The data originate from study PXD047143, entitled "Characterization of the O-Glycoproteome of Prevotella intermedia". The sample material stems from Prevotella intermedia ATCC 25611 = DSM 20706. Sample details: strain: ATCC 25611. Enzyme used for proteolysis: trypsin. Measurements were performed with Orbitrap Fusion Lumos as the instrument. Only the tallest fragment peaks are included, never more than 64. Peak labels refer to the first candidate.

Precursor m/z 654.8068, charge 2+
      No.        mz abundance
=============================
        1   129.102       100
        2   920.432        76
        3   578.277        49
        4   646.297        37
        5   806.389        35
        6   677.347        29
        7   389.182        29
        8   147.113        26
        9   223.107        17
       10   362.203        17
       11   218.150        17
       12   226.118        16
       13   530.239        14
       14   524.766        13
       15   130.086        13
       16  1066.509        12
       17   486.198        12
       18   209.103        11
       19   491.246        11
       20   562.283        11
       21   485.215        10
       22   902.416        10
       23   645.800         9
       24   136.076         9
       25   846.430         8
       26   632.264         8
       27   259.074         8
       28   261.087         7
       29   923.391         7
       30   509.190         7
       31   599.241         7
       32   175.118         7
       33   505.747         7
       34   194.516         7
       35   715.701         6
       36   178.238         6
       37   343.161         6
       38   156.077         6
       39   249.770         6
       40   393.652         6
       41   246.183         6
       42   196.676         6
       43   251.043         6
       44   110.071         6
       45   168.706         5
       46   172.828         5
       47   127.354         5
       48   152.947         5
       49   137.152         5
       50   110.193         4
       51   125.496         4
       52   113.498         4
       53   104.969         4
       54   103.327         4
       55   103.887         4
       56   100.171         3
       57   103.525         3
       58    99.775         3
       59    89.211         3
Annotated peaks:
147.113,y1
218.150,y2
362.203,y4
491.246,y5
578.277,y6
677.347,y7
806.389,y8
920.432,y9
524.766,y10(2+)
261.087,b2
389.182,b3
632.264,b5
129.102,y1-H2O
130.086,y1-NH3
902.416,y9-H2O
485.215,b4-H2O
486.198,b4-NH3
645.800,prec-H2O(2+)
646.297,prec-NH3(2+)
226.118,int. D[Dehydrated]K
343.161,int. NEV
136.076,Imm-Y
Proposed peptides:
- YD[Dehydrated]KNEVSEGSAK [high]
Calculated mass: 1307.5994 Da
Precursor error: -0.2 ppm
Protein: PorT family protein (CUC04_04365, A0A2G9IFZ3)
Position in protein: 161-172
Species: Prevotella intermedia
Observed mass: 1307.599 Da
Stretches of unproven order: Y1-D2, G9-S10